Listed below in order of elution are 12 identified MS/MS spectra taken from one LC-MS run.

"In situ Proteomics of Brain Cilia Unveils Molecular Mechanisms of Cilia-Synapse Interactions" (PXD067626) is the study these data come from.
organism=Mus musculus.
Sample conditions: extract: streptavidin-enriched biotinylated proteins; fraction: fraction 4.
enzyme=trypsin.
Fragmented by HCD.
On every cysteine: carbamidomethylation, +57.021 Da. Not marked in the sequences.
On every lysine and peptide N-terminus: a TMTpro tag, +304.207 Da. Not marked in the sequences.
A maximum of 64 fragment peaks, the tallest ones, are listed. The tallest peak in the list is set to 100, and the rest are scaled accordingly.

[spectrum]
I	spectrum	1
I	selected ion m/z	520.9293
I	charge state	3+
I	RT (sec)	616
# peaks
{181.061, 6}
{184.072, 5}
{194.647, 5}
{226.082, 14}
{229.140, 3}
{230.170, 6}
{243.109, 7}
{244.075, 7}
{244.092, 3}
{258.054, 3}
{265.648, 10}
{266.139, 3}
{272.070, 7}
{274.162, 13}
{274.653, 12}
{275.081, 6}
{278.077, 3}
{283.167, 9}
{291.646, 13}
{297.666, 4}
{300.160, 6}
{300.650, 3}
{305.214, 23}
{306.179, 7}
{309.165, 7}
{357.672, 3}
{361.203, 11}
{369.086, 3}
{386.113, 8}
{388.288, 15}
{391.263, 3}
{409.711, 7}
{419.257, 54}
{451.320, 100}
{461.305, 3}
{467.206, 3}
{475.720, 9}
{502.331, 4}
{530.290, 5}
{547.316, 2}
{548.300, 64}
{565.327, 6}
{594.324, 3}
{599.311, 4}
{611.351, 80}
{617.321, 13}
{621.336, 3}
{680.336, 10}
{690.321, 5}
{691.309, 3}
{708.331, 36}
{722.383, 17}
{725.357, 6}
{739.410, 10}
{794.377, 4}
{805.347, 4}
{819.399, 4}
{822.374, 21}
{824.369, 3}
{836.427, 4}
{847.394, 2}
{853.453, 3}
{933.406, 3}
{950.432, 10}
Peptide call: NECNQCK
Probability correct: 99%
Chemical formula: C50[13C]14H107N15[15N]4O21S2
Theoretical neutral mass: 1559.7681 Da
Error: -1.3 ppm
Matched intensity: 67%
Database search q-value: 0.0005
Precursor neutral mass: 1559.766 Da
Fragment annotation: 243.109: internal NQ; 275.081: internal CN; 297.666: y_2-NH3^2+; 305.214: tag ion; 306.179: y_2^2+; 391.263: a_1; 419.257: b_1; 451.320: y_1; 530.290: b_2-H2O; 548.300: b_2; 594.324: y_2-NH3; 611.351: y_2; 680.336: a_3; 690.321: b_3-H2O; 691.309: b_3-NH3; 708.331: b_3; 722.383: y_3-NH3; 739.410: y_3; 794.377: a_4; 805.347: b_4-NH3; 822.374: b_4; 836.427: y_4-NH3; 853.453: y_4; 933.406: b_5-NH3; 950.432: b_5

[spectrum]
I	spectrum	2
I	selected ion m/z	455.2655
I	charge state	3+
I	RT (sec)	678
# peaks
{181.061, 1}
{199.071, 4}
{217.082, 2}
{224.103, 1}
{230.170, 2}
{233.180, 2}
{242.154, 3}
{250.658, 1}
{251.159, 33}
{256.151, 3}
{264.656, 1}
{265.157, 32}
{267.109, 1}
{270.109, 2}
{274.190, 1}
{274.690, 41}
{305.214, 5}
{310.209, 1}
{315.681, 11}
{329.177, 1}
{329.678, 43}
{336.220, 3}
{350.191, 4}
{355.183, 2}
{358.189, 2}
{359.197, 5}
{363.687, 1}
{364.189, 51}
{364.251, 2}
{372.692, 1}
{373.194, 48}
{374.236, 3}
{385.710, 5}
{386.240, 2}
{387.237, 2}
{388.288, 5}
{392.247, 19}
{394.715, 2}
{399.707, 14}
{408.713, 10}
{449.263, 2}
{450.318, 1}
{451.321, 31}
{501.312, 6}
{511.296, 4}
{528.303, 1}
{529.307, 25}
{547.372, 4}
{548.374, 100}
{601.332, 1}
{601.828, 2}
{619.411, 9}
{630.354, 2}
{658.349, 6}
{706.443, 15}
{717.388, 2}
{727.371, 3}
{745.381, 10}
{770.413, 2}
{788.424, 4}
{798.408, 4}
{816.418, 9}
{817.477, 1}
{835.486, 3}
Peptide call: SHESAPK
Probability correct: 99%
Chemical formula: C47[13C]14H100N12[15N]4O18
Theoretical neutral mass: 1362.7753 Da
Error: -0.4 ppm
Matched intensity: 82%
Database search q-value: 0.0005
Precursor neutral mass: 1362.775 Da
Fragment annotation: 199.071: internal ES-H2O; 217.082: internal ES; 256.151: b_2-H2O^2+; 265.157: b_2^2+; 267.109: internal HE; 274.690: y_2^2+; 305.214: tag ion; 310.209: y_3^2+; 329.678: b_3^2+; 364.189: b_4-H2O^2+; 364.251: a_1; 373.194: b_4^2+; 392.247: b_1; 399.707: b_5-H2O^2+; 408.713: b_5^2+; 449.263: parent-H2O^3+; 451.321: y_1; 501.312: a_2; 511.296: b_2-H2O; 529.307: b_2; 548.374: y_2; 619.411: y_3; 630.354: a_3; 658.349: b_3; 706.443: y_4; 717.388: a_4; 727.371: b_4-H2O; 745.381: b_4; 788.424: a_5; 798.408: b_5-H2O; 816.418: b_5; 817.477: y_5-H2O; 835.486: y_5

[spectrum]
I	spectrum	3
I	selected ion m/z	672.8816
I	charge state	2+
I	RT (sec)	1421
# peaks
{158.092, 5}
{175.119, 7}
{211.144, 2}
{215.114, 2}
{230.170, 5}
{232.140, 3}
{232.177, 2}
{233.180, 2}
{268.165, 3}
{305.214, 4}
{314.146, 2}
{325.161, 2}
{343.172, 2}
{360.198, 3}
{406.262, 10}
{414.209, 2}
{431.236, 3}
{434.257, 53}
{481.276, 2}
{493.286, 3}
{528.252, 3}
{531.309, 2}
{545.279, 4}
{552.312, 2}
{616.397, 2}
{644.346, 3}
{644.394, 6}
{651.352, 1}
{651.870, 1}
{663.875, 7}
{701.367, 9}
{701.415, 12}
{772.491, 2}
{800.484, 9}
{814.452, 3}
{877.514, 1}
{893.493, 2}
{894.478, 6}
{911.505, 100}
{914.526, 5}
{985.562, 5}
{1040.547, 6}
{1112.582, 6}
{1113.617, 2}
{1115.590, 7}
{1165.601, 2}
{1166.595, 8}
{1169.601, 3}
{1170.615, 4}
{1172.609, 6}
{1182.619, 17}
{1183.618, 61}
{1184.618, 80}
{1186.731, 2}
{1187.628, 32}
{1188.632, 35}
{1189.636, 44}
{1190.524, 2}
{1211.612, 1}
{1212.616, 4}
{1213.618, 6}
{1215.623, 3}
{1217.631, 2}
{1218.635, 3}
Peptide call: EPLGVNAQGR
Probability correct: 99%
Chemical formula: C51[13C]7H98N16[15N]2O18
Theoretical neutral mass: 1343.7482 Da
Error: +0.3 ppm
Matched intensity: 45%
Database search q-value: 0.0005
Precursor neutral mass: 1343.749 Da
Fragment annotation: 158.092: y_1-NH3; 175.119: y_1; 211.144: internal PL; 215.114: y_2-NH3; 232.140: y_2; 268.165: internal PLG; 305.214: tag ion; 314.146: internal NAQ; 343.172: y_3-NH3; 360.198: y_3; 406.262: a_1; 414.209: y_4-NH3; 431.236: y_4; 434.257: b_1; 481.276: internal PLGVN; 528.252: y_5-NH3; 531.309: b_2; 545.279: y_5; 552.312: internal PLGVNA; 616.397: a_3; 644.346: y_6; 644.394: b_3; 663.875: parent-H2O^2+; 701.367: y_7; 701.415: b_4; 772.491: a_5; 800.484: b_5; 814.452: y_8; 894.478: y_9-NH3; 911.505: y_9; 914.526: b_6; 985.562: b_7; 1113.617: b_8

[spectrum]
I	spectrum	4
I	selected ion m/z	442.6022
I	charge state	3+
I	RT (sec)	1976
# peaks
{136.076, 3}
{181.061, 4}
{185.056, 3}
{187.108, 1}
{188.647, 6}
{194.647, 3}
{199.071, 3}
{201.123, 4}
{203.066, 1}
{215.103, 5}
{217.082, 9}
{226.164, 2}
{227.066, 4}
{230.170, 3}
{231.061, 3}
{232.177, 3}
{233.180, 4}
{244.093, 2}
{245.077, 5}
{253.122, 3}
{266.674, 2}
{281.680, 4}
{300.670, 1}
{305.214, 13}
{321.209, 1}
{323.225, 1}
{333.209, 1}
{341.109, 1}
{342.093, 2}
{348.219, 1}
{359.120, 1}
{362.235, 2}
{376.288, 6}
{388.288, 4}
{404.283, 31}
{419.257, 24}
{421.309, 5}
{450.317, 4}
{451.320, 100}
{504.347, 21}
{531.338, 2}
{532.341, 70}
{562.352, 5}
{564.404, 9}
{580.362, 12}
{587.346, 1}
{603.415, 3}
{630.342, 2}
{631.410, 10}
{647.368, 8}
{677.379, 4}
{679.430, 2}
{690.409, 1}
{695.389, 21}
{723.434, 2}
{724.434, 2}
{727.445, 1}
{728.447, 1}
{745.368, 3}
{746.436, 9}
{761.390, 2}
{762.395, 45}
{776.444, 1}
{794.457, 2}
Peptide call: GGLVDEK
Probability correct: 99%
Chemical formula: C46[13C]14H102N10[15N]4O18
Theoretical neutral mass: 1324.7848 Da
Error: +0.0 ppm
Matched intensity: 63%
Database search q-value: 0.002
Precursor neutral mass: 1324.785 Da
Fragment annotation: 187.108: internal VD-CO; 215.103: internal VD; 217.082: internal DE-CO; 226.164: y_1^2+; 227.066: internal DE-H2O; 245.077: internal DE; 281.680: y_2-H2O^2+; 305.214: tag ion; 362.235: b_1; 419.257: b_2; 451.320: y_1; 504.347: a_3; 532.341: b_3; 562.352: y_2-H2O; 580.362: y_2; 603.415: a_4; 631.410: b_4; 677.379: y_3-H2O; 695.389: y_3; 746.436: b_5; 776.444: y_4-H2O; 794.457: y_4

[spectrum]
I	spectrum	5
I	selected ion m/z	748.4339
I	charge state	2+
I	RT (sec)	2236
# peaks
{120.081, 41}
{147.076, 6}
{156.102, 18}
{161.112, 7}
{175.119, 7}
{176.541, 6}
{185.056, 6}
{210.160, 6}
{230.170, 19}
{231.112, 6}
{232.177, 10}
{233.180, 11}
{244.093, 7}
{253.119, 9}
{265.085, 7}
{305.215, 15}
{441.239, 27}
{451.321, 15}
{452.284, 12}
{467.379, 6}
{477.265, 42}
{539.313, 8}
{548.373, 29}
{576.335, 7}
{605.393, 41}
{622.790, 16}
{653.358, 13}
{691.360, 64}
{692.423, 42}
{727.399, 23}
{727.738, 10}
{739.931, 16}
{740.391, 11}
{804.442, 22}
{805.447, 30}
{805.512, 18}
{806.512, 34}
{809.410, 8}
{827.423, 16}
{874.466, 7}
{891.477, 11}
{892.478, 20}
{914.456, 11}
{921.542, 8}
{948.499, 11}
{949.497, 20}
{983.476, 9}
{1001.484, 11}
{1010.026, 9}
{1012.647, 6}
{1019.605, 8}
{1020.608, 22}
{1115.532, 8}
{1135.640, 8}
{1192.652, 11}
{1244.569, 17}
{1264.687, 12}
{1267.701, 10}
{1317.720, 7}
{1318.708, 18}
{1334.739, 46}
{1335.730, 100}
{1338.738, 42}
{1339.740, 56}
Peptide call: GDVDISGPK
Probability correct: 99%
Chemical formula: C53[13C]14H112N12[15N]4O21
Theoretical neutral mass: 1494.8539 Da
Error: -0.4 ppm
Matched intensity: 29%
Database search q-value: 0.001
Precursor neutral mass: 1494.853 Da
Fragment annotation: 305.215: tag ion; 451.321: y_1; 477.265: b_2; 548.373: y_2; 576.335: b_3; 605.393: y_3; 691.360: b_4; 692.423: y_4; 739.931: parent-NH3^2+; 804.442: b_5; 805.512: y_5; 891.477: b_6; 948.499: b_7; 1019.605: y_7

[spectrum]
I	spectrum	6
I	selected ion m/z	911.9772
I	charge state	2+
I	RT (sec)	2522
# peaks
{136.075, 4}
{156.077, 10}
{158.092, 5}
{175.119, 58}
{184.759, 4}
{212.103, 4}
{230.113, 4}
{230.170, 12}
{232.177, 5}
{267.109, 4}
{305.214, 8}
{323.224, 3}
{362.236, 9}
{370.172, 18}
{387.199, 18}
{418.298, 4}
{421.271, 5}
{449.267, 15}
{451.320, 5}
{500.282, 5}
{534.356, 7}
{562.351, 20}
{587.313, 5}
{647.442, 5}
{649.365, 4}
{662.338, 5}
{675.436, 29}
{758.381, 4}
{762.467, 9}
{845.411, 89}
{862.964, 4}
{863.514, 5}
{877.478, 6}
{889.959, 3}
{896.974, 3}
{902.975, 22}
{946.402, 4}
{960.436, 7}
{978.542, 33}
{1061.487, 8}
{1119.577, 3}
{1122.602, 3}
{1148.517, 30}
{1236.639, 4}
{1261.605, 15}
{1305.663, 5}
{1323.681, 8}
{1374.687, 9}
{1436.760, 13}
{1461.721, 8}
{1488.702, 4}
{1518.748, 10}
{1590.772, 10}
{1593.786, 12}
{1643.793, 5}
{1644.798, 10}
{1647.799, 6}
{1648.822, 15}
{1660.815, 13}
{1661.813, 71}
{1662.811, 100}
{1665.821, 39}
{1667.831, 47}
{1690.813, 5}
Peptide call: GSLISTDSGNSLPDR
Probability correct: 99%
Chemical formula: C69[13C]7H128N20[15N]2O29
Theoretical neutral mass: 1821.9393 Da
Error: +0.3 ppm
Matched intensity: 54%
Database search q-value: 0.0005
Precursor neutral mass: 1821.940 Da
Fragment annotation: 158.092: y_1-NH3; 175.119: y_1; 305.214: tag ion; 362.236: b_1; 370.172: y_3-NH3; 387.199: y_3; 421.271: a_2; 449.267: b_2; 500.282: y_4; 534.356: a_3; 562.351: b_3; 587.313: y_5; 647.442: a_4; 675.436: b_4; 758.381: y_7; 762.467: b_5; 845.411: y_8; 863.514: b_6; 902.975: parent-H2O^2+; 960.436: y_9; 978.542: b_7; 1061.487: y_10; 1122.602: b_9; 1148.517: y_11; 1236.639: b_10; 1261.605: y_12; 1305.663: b_11-H2O; 1323.681: b_11; 1374.687: y_13; 1436.760: b_12; 1461.721: y_14; 1648.822: b_14

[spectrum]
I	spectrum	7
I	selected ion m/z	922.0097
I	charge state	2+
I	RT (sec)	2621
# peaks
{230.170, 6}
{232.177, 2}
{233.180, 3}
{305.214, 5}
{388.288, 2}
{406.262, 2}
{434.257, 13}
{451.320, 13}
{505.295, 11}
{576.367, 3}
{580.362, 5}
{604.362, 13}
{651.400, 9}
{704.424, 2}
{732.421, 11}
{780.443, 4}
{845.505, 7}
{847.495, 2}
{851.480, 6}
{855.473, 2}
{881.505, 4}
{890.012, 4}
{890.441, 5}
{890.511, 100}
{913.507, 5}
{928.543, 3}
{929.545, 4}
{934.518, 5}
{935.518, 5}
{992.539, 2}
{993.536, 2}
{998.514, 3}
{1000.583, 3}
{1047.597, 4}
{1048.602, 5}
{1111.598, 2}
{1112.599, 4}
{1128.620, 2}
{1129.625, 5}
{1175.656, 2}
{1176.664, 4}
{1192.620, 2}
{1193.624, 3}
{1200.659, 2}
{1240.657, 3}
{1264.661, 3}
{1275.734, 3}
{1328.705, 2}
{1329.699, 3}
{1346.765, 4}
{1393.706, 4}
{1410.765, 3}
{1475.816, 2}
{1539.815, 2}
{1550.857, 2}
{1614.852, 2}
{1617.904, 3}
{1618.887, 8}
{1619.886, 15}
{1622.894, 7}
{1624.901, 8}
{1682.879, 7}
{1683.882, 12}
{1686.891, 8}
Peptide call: EAVQLM(ox)AEAEK
Probability correct: 99%
Chemical formula: C67[13C]14H137N15[15N]4O26S
Theoretical neutral mass: 1842.0054 Da
Error: -0.3 ppm
Matched intensity: 36%
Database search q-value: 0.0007
Precursor neutral mass: 1842.005 Da
Fragment annotation: 305.214: tag ion; 406.262: a_1; 434.257: b_1; 451.320: y_1; 505.295: b_2; 576.367: a_3; 580.362: y_2; 604.362: b_3; 651.400: y_3; 704.424: a_4; 732.421: b_4; 780.443: y_4; 845.505: b_5; 851.480: y_5; 890.012: parent-CH4SO^2+; 928.543: b_6-CH4SO; 934.518: y_6-CH4SO; 935.518: y_6-CH4SO iso1; 992.539: b_6; 993.536: b_6 iso1; 998.514: y_6; 1047.597: y_7-CH4SO; 1111.598: y_7; 1128.620: b_8-CH4SO; 1175.656: y_8-CH4SO; 1192.620: b_8; 1193.624: b_8 iso1; 1328.705: b_10-CH4SO

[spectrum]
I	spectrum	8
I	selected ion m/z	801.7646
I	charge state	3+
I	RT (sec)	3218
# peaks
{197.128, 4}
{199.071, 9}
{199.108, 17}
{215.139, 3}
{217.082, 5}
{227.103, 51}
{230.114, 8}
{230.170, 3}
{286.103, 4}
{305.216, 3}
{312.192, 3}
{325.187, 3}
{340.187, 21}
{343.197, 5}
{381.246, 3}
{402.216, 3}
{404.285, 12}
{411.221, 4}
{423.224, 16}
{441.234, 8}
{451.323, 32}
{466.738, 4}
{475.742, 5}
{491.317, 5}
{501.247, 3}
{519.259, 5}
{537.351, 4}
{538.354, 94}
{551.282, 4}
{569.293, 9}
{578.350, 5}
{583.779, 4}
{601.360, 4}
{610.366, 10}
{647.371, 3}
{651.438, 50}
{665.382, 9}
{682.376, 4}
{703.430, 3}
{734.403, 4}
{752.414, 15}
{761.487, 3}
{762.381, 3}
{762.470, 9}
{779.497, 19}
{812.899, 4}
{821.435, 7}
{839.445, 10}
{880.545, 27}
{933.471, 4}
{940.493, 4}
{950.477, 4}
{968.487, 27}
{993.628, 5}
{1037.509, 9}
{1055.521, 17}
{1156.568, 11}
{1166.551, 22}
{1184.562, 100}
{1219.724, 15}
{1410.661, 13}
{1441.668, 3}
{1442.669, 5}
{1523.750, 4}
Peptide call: VSSSSSESEPELTQLSK
Probability correct: 99%
Chemical formula: C89[13C]14H173N21[15N]4O39
Theoretical neutral mass: 2402.2674 Da
Error: +1.9 ppm
Matched intensity: 90%
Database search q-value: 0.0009
Precursor neutral mass: 2402.272 Da
Fragment annotation: 197.128: internal LT-H2O; 199.071: internal SE-H2O; 199.108: internal EP-CO; 215.139: internal LT; 217.082: internal SE; 227.103: internal EP; 230.114: internal TQ; 305.216: tag ion; 325.187: internal LTQ-H2O; 340.187: internal PEL; 343.197: internal LTQ; 381.246: y_4-H2O^2+; 404.285: b_1; 441.234: internal PELT; 451.323: y_1; 491.317: b_2; 538.354: y_2; 569.293: internal PELTQ; 578.350: b_3; 601.360: y_8-H2O^2+; 610.366: y_8^2+; 647.371: b_4-H2O; 651.438: y_3; 665.382: b_4; 682.376: internal PELTQL; 734.403: b_5-H2O; 752.414: b_5; 761.487: y_4-H2O; 762.470: y_4-NH3; 779.497: y_4; 821.435: b_6-H2O; 839.445: b_6; 880.545: y_5; 940.493: a_7; 950.477: b_7-H2O; 968.487: b_7; 993.628: y_6; 1037.509: b_8-H2O; 1055.521: b_8; 1156.568: a_9; 1166.551: b_9-H2O; 1184.562: b_9; 1219.724: y_8; 1410.661: b_11; 1523.750: b_12

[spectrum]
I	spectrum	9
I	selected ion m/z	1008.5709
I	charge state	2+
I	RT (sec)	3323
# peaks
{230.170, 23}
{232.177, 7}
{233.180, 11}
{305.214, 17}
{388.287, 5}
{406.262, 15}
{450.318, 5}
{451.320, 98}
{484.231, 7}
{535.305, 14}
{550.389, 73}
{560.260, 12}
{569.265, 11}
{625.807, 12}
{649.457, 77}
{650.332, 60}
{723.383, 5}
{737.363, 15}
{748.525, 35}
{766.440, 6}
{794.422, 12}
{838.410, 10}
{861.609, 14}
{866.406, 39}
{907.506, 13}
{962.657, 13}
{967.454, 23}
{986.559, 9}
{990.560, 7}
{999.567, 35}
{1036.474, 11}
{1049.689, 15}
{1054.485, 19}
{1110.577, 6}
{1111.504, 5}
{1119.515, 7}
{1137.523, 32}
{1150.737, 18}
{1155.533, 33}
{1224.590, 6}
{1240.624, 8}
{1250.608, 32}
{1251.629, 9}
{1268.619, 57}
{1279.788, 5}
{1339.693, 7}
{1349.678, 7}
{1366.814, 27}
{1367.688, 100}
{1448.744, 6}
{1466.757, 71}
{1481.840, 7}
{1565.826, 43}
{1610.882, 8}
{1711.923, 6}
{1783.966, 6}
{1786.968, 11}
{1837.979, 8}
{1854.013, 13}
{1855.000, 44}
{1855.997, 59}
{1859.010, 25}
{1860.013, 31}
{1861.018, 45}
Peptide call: TEDSETSTLVVVK
Probability correct: 99%
Chemical formula: C75[13C]14H152N16[15N]4O31
Theoretical neutral mass: 2015.1283 Da
Error: -0.5 ppm
Matched intensity: 71%
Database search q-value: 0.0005
Precursor neutral mass: 2015.127 Da
Fragment annotation: 305.214: tag ion; 406.262: b_1; 451.320: y_1; 535.305: b_2; 550.389: y_2; 649.457: y_3; 650.332: b_3; 737.363: b_4; 748.525: y_4; 838.410: a_5; 861.609: y_5; 866.406: b_5; 962.657: y_6; 967.454: b_6; 999.567: parent-H2O^2+; 1036.474: b_7-H2O; 1049.689: y_7; 1054.485: b_7; 1137.523: b_8-H2O; 1150.737: y_8; 1155.533: b_8; 1240.624: a_9; 1250.608: b_9-H2O; 1268.619: b_9; 1279.788: y_9; 1339.693: a_10; 1349.678: b_10-H2O; 1366.814: y_10; 1367.688: b_10; 1448.744: b_11-H2O; 1466.757: b_11; 1481.840: y_11; 1565.826: b_12; 1610.882: y_12

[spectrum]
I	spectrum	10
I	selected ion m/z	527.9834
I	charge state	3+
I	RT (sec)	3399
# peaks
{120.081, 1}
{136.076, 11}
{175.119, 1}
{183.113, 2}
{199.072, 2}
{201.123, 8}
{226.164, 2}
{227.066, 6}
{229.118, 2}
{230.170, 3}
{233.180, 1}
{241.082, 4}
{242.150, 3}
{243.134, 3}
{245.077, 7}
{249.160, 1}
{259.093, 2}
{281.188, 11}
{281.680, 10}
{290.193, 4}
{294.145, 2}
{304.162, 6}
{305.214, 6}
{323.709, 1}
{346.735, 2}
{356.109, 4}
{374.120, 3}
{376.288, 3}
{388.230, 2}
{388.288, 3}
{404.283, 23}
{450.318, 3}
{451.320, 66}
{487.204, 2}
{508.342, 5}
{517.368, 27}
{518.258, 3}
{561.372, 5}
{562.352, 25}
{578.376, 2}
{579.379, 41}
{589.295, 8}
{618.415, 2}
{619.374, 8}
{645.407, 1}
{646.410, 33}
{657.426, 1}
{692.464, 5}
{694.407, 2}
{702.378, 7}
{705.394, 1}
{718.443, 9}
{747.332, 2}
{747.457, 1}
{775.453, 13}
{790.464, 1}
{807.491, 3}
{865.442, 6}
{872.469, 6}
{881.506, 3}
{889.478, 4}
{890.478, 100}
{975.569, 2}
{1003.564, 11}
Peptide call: VLEEDLQK
Probability correct: 99%
Chemical formula: C58[13C]14H122N12[15N]4O22
Theoretical neutral mass: 1580.9271 Da
Error: +0.8 ppm
Matched intensity: 79%
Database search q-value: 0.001
Precursor neutral mass: 1580.928 Da
Fragment annotation: 201.123: internal DL-CO; 226.164: y_1^2+; 227.066: internal ED-H2O; 229.118: internal DL; 241.082: internal EE-H2O; 242.150: internal LQ; 243.134: internal LE; 245.077: internal ED; 259.093: internal EE; 281.680: y_2-NH3^2+; 290.193: y_2^2+; 305.214: tag ion; 346.735: y_3^2+; 356.109: internal EED-H2O; 374.120: internal EED; 376.288: a_1; 404.283: b_1; 451.320: y_1; 487.204: internal LEED; 517.368: b_2; 561.372: y_2-H2O; 562.352: y_2-NH3; 579.379: y_2; 618.415: a_3; 646.410: b_3; 692.464: y_3; 747.457: a_4; 775.453: b_4; 790.464: y_4-NH3; 807.491: y_4; 872.469: b_5-H2O; 890.478: b_5; 975.569: a_6; 1003.564: b_6

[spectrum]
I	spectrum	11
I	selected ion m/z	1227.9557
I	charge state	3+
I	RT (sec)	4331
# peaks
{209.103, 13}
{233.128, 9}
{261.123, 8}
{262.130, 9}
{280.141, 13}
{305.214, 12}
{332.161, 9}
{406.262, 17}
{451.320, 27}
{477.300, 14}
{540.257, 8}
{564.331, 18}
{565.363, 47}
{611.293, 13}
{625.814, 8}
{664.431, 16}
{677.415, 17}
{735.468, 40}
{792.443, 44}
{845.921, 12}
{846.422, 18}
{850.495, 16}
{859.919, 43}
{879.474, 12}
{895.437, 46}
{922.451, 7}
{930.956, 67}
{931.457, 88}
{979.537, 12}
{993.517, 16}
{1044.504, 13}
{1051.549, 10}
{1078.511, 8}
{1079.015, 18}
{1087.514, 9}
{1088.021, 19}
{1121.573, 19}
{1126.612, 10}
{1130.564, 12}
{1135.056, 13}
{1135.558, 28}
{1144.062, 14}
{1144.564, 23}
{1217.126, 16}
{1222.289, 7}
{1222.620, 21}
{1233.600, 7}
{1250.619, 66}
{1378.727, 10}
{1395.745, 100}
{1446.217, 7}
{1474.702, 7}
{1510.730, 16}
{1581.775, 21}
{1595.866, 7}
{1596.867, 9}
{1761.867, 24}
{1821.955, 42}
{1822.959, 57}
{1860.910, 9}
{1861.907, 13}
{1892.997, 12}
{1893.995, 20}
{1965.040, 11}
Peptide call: TASIDSNQEPYAHAAPESIPATFEDAVNK
Probability correct: 99%
Chemical formula: C149[13C]14H251N37[15N]4O55
Theoretical neutral mass: 3680.8455 Da
Error: -0.1 ppm
Matched intensity: 89%
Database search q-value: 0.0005
Precursor neutral mass: 3680.845 Da
Fragment annotation: 209.103: internal AH; 233.128: internal PY-CO; 261.123: internal PY; 280.141: internal AHA; 305.214: tag ion; 332.161: internal PYA; 406.262: b_1; 451.320: y_1; 477.300: b_2; 540.257: internal PYAHA; 564.331: b_3; 565.363: y_2; 611.293: internal PYAHAA; 664.431: y_3; 677.415: b_4; 735.468: y_4; 792.443: b_5; 850.495: y_5; 859.919: b_13^2+; 879.474: b_6; 895.437: b_14^2+; 922.451: b_15-NH3^2+; 930.956: b_15^2+; 931.457: b_15^2+ iso1; 979.537: y_6; 993.517: b_7; 1078.511: b_18-H2O^2+; 1079.015: b_18-NH3^2+; 1087.514: b_18^2+; 1088.021: b_18^2+ iso1; 1121.573: b_8; 1126.612: y_7; 1135.056: b_19-H2O^2+; 1135.558: b_19-NH3^2+; 1144.062: b_19^2+; 1144.564: b_19^2+ iso1; 1222.289: parent-NH3^3+; 1222.620: a_9; 1233.600: b_9-NH3; 1250.619: b_9; 1378.727: y_10-NH3; 1395.745: y_10; 1510.730: b_11; 1581.775: b_12; 1595.866: y_12; 1596.867: y_12 iso1; 1821.955: y_14; 1822.959: y_14 iso1; 1860.910: b_15; 1861.907: b_15 iso1; 1892.997: y_15; 1893.995: y_15 iso1

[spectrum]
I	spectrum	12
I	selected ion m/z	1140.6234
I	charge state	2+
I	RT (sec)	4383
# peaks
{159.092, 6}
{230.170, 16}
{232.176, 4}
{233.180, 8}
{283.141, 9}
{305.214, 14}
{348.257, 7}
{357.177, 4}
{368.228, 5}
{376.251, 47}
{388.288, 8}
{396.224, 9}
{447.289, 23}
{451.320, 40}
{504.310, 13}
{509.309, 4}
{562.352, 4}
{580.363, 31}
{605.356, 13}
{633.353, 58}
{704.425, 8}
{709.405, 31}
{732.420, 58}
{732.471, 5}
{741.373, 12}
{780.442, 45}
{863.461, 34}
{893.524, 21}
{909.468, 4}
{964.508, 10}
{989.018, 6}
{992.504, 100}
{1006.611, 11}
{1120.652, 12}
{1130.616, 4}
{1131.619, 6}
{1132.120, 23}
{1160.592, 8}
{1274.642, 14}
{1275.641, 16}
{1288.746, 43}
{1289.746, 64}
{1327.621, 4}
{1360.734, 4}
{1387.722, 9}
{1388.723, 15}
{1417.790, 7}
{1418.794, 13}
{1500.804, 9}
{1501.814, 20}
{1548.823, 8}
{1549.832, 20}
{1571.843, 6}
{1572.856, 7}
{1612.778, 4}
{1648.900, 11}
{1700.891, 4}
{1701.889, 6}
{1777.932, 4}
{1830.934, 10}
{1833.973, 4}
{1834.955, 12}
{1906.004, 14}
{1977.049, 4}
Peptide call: AAGEVMEPANLLAEEK
Probability correct: 99%
Chemical formula: C87[13C]14H168N20[15N]4O32S
Theoretical neutral mass: 2279.2328 Da
Error: -0.3 ppm
Matched intensity: 80%
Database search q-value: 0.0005
Precursor neutral mass: 2279.232 Da
Fragment annotation: 283.141: internal PAN; 305.214: tag ion; 348.257: a_1; 357.177: internal AGEV; 376.251: b_1; 396.224: internal PANL; 447.289: b_2; 451.320: y_1; 504.310: b_3; 509.309: internal PANLL; 562.352: y_2-H2O; 580.363: y_2; 605.356: a_4; 633.353: b_4; 704.425: a_5; 709.405: y_3; 732.420: b_5; 780.442: y_4; 863.461: b_6; 893.524: y_5; 964.508: a_7; 992.504: b_7; 1006.611: y_6; 1120.652: y_7; 1131.619: parent-H2O^2+; 1132.120: parent-NH3^2+; 1160.592: b_9; 1274.642: b_10; 1275.641: b_10 iso1; 1288.746: y_9; 1289.746: y_9 iso1; 1387.722: b_11; 1417.790: y_10; 1500.804: b_12; 1548.823: y_11; 1571.843: b_13; 1572.856: b_13 iso1; 1700.891: b_14; 1701.889: b_14 iso1; 1833.973: y_14